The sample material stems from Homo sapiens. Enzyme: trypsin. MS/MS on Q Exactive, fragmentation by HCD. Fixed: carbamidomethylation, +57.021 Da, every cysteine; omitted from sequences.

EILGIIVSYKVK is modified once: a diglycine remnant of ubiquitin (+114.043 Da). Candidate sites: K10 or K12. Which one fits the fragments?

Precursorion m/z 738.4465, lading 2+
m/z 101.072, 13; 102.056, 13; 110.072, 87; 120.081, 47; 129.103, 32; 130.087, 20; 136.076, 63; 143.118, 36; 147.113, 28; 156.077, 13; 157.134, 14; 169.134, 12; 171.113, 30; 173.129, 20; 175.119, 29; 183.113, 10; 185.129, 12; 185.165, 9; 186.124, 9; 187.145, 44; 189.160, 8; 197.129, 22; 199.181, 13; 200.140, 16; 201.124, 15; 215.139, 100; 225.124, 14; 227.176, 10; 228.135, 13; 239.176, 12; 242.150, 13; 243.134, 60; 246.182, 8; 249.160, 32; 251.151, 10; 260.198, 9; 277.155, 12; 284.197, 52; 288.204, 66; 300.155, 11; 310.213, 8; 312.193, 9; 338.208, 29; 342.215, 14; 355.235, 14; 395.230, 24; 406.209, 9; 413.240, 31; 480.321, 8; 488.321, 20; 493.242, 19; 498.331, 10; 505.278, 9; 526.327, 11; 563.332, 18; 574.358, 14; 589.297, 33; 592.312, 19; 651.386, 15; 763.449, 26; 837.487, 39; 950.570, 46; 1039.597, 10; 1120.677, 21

So it is K10: EILGIIVSYK[GG]VK. The evidence from y1 at 147.113 and y2 at 246.182 fits K10 and not K12.

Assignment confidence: 0.99
Annotated peaks:
a2	215.139
imm Y	136.076
b2	243.134
int. ILG	284.197
y7	950.570
y6	837.487
y1-H2O	129.103
b4	413.240
b3-H2O	338.208
y1	147.113
b4-H2O	395.230
y9	1120.677
y3	488.321
y1-NH3	130.087
int. VSYK[GG]	592.312
int. SYK[GG]	493.242
y4	651.386
b2-H2O	225.124
a1	102.056
b5	526.327
a5	498.331
int. YK[GG]V	505.278
y2	246.182